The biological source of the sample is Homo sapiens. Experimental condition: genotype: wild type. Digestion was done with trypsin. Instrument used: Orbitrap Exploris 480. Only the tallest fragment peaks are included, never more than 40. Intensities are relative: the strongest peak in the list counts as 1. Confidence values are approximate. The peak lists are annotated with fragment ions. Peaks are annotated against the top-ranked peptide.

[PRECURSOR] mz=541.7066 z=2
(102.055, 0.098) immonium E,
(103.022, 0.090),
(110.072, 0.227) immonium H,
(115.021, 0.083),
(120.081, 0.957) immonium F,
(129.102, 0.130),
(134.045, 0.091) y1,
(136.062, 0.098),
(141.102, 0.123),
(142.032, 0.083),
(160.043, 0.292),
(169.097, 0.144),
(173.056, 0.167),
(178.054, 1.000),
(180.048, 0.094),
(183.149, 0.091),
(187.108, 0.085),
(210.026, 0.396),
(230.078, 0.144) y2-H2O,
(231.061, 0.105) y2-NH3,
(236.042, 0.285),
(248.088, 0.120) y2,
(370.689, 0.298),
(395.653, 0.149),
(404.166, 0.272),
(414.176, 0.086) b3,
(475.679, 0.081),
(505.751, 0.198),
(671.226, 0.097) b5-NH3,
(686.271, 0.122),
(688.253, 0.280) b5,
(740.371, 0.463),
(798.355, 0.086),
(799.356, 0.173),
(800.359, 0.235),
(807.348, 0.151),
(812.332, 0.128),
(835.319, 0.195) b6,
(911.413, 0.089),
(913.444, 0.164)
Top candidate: FEHC(+57.02)NFND (very strong)
Precursor error: +5.8 ppm; Backbone bonds with an ion: 4 of 7; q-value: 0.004; Organism: Homo sapiens; Measured neutral mass: 1081.399 Da